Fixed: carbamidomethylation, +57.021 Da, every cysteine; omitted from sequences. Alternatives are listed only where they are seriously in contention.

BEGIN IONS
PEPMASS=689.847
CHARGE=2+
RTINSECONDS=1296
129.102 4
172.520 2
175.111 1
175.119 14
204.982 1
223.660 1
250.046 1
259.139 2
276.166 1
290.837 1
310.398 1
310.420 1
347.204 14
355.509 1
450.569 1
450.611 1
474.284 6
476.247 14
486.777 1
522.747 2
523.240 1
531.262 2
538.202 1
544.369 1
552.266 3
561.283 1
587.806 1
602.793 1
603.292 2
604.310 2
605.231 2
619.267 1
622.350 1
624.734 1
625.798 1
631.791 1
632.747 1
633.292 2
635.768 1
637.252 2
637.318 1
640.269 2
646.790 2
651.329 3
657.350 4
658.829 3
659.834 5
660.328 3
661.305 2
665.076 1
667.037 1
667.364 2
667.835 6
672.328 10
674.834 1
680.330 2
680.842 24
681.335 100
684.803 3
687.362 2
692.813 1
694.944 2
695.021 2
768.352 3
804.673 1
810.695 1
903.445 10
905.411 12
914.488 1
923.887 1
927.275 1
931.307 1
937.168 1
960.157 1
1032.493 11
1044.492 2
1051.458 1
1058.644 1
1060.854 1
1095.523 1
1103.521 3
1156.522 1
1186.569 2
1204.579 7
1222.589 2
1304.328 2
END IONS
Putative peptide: GFLRHYEEATR
Match confidence: confident, 99%
Formula: C61H91N19O18
Theoretical neutral mass: 1377.6789 Da
Share of listed intensity explained: 66%
Observed mass: 1377.679 Da
Order taken from the database: G1-F2, Y6-E7
Annotated peaks: 681.335 = precursor-NH3++ | 680.842 = precursor-H2O++ | 347.204 = y3 | 476.247 = y4 | 175.119 = y1 | 905.411 = y7 | 1032.493 = b8 | 903.445 = b7 | 1204.579 = b10 | 474.284 = b4 | 768.352 = y6 | 552.266 = b9++ | 1103.521 = b9 | 259.139 = y2-NH3 | 1186.569 = b10-H2O | 1044.492 = y8-NH3 | 603.292 = b10++ isotope | 531.262 = y8++ | 522.747 = y8-NH3++ | 587.806 = y9++ | 276.166 = y2 | 602.793 = b10++

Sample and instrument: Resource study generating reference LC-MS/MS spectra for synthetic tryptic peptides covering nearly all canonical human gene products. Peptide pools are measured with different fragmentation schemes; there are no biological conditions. Conditions of this sample: run type: standard. Peptide fragmentation: HCD. These are synthetic peptides, not a digest.